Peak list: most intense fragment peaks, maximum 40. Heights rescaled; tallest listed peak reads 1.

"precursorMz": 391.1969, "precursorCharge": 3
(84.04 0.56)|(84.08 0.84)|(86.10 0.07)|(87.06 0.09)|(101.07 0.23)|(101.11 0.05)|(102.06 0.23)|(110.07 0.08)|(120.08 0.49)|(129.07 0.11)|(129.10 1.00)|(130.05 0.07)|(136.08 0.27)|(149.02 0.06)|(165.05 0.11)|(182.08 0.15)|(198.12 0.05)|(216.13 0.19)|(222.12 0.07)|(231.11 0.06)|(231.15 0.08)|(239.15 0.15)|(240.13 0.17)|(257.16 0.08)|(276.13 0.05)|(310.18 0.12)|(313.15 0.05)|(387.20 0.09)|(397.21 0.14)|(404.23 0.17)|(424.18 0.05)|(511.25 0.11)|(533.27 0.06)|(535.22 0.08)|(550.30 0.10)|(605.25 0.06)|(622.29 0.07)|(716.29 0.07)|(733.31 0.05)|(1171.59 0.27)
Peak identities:
* 182.08 = y1
* 310.18 = y2
* 397.21 = y3
* 511.25 = y4
* 257.16 = b2
* 404.23 = b3
* 533.27 = b4
* 622.29 = y5-NH3
* 239.15 = b2-H2O
* 240.13 = b2-NH3
* 387.20 = b3-NH3
* 101.11 = a1
* 84.08 = Imm-K-NH3
* 87.06 = Imm-N
* 101.07 = Imm-Q
* 102.06 = Imm-E
* 120.08 = Imm-F
* 136.08 = Imm-Y
Candidate sequences:
#1 KQFEQNSKY, 0.99
Modified residues: none; Formula: C52H78N14O17; Precursor error: +1.6 ppm; Intensity explained: 52%; Bond coverage: 7 of 8; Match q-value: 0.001; Protein: Probable E3 ubiquitin-protein ligase HERC6 (HERC6, Q8IVU3); Position in protein: 909-917; Protein's organism: Homo sapiens; Residues the ladder does not order: K1-Q2

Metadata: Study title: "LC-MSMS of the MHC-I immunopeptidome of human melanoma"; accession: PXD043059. The sample is from Homo sapiens. Experimental condition: extract: MHC class I immunoprecipitated peptides. The peptides under study were measured in the absence of a protease digestion step. Which instrument? orbitrap.